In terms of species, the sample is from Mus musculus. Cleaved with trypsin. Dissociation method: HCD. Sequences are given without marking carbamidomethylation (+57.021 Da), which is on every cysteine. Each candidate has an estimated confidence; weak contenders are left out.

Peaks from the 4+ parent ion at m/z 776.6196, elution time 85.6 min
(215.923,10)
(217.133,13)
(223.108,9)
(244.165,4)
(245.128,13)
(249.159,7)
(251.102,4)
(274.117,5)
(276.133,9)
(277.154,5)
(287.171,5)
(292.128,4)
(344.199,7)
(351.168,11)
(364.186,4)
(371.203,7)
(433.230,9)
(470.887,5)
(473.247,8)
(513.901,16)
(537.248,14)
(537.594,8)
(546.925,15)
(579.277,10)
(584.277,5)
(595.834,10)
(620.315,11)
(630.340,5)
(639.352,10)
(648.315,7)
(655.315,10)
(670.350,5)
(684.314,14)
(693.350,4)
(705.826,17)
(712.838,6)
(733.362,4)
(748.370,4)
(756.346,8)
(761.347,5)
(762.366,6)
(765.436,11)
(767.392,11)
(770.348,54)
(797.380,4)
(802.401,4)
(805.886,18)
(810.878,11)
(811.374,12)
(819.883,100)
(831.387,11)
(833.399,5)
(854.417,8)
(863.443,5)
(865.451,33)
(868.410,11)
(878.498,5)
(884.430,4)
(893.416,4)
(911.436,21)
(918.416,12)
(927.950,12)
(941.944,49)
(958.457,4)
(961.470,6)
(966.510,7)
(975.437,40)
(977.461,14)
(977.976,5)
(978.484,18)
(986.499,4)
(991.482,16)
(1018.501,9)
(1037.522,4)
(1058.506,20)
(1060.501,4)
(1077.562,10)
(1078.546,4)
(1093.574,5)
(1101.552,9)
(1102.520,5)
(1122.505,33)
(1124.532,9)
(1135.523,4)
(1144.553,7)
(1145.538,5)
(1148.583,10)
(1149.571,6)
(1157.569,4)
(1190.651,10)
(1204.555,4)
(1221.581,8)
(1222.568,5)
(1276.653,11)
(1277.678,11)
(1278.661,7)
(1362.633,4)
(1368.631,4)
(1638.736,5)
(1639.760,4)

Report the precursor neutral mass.
A neutral mass of 3102.449 Da follows from (m/z − 1.00728) × 4.

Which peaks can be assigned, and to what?
- 351.168: y3 +GM[Oxidation]K
- 537.248: y4 +W
- 684.314: y5 +F
- 831.387: y6 +F
- 918.416: y7 +S
- 975.437: y8 +G
- 1122.505: y9 +F
- 1221.581: y10 +V
- 1368.631: y11 +F
- 371.203: b3 +DVR
- 648.315: b12^2
- 705.826: b13^2 +D
- 470.887: b13^3
- 770.348: b14^2 +E
- 513.901: b14^3
- 819.883: b15^2 +V
- 546.925: b15^3
- 868.410: b16^2 +P
- 579.277: b16^3
- 941.944: b17^2 +F
- 991.482: b18^2 +V
- 287.171: y3-CH4SO
- 473.247: y4-CH4SO
- 620.315: y5-CH4SO
- 854.417: y7-CH4SO
- 911.436: y8-CH4SO
- 1058.506: y9-CH4SO
- 1157.569: y10-CH4SO
- 1204.555: y10-NH3
- 761.347: b14-H2O^2
- 810.878: b15-H2O^2
- 811.374: b15-NH3^2
- 217.133: internal PF-CO
- 245.128: internal PF
- 274.117: internal FGS-H2O
- 292.128: internal FGS
- 344.199: internal VPF

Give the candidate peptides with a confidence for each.
DVRPPHVNADHGDEVPFVFGSFFWGM[Oxidation]K
Assignment confidence: 99%
Lower-ranked matches: none

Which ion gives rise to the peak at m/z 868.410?
For m/z 868.410, the assignment is b16^2: the first 16 residues (DVRPPHVNADHGDEVP), charge 2+.

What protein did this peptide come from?
Carboxylic ester hydrolase (Ces2g, E9PV38), residues 448 to 474.